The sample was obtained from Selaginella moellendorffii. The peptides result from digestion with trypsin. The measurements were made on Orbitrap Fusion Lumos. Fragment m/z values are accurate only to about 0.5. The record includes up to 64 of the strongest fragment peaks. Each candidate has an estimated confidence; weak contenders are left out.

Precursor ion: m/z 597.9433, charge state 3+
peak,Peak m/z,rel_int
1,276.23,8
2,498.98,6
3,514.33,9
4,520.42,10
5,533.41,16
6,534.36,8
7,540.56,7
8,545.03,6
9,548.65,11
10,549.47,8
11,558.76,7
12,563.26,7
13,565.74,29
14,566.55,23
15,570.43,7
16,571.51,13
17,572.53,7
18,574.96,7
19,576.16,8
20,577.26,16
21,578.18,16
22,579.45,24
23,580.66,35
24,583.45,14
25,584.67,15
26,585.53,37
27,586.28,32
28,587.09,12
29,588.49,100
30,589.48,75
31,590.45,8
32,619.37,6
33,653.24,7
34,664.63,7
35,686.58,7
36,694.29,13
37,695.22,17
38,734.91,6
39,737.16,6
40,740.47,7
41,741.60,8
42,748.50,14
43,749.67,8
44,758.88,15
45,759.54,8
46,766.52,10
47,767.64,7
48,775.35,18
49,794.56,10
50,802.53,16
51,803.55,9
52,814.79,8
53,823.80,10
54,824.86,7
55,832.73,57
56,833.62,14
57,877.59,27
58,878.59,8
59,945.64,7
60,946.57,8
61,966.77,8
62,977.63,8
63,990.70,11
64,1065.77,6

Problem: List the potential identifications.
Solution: KDDEEGKIEEVDEEK, 99%

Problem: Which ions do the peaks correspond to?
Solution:
276.23  y2
520.42  y4
619.37  y5
748.50  y6
877.59  y7
990.70  y8
588.49  y10++
653.24  y11++
775.35  y13++
832.73  y14++
802.53  b7
758.88  b13++
823.80  b14++ or y14-H2O++
749.67  y6 M+1
803.55  b7 M+1
878.59  y7 M+1

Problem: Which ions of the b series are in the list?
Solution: b7 and b13.

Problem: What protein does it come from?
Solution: Histidine kinase/HSP90-like ATPase domain-containing protein (SELMODRAFT_271009, D8RPR8), residues 232 to 246; the same sequence is also encoded elsewhere (other genes: 1).

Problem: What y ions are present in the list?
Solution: y2, y4, y5, y6, y7, y8, y10, y11, y13 and y14.

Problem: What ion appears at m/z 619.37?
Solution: The peak at m/z 619.37 is assigned to y5, which represents the last 5 residues (VDEEK), charge 1+.